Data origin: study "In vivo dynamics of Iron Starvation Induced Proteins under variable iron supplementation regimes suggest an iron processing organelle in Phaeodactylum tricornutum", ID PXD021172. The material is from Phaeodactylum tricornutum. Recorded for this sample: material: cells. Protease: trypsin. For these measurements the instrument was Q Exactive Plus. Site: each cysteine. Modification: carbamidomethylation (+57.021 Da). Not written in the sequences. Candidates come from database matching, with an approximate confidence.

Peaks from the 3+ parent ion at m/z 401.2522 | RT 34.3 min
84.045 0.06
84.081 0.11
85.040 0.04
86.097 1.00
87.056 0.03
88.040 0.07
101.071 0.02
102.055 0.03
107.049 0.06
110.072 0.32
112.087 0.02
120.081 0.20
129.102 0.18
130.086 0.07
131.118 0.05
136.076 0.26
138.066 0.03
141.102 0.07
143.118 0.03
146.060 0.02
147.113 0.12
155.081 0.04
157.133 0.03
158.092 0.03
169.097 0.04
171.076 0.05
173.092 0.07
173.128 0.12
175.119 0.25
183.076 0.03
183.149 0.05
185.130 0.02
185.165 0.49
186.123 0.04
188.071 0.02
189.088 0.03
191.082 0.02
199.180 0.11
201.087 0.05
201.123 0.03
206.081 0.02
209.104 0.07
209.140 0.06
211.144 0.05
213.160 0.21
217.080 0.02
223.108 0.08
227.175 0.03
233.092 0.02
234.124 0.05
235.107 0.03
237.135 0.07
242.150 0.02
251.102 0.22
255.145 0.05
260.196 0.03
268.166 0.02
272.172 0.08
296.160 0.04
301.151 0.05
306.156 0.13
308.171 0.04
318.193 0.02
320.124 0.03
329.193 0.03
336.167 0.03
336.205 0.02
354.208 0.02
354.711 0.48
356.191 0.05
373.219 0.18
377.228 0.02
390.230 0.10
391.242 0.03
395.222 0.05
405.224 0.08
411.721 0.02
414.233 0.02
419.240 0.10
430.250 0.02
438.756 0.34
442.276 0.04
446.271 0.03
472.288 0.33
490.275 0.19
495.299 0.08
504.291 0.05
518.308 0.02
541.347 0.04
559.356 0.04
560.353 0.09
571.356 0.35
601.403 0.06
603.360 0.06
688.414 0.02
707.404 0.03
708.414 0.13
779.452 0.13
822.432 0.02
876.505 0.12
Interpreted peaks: 86.097 -> imm L/I, 185.165 -> a2, 354.711 -> y6 2+, 571.356 -> y5, 438.756 -> y8 2+, 472.288 -> y4, 110.072 -> imm H, 175.119 -> y1, 213.160 -> b2, 373.219 -> y3, 708.414 -> y6, 779.452 -> y7, 306.156 -> internal PAH, 876.505 -> y8, 199.180 -> internal LL-CO, 419.240 -> internal LPAH, 390.230 -> y7 2+, 495.299 -> y9 2+, 405.224 -> internal PAHV, 209.104 -> internal AH, 237.135 -> internal HV, 141.102 -> internal PA-CO, 209.140 -> internal HV-CO, 183.149 -> internal LP-CO, 211.144 -> internal LP, 504.291 -> internal PAHVV, 356.191 -> y3-NH3, 169.097 -> internal PA, 308.171 -> internal AHV, 158.092 -> y1-NH3, 227.175 -> internal LL, 336.205 -> internal HVV, 112.087 -> imm R-NH3
Putative peptide: VLLPAHVVPTR
Confidence: 95%
Modifications: none | Elemental formula: C56H96N16O13 | Calculated monoisotopic mass: 1200.7343 Da | Matched intensity: 61% | Protein: Uncharacterized protein (PTTT1_LOCUS41700, A0A8J9X5L9) | Organism: Phaeodactylum tricornutum | Residues the ladder does not order: V1-L2, P9-T10
Another precursor seems to contribute: NFVLGPR/2 at m/z 401.73, with 272.172 -> y2, 329.193 -> y3, 442.276 -> y4, 541.347 -> y5, 688.414 -> y6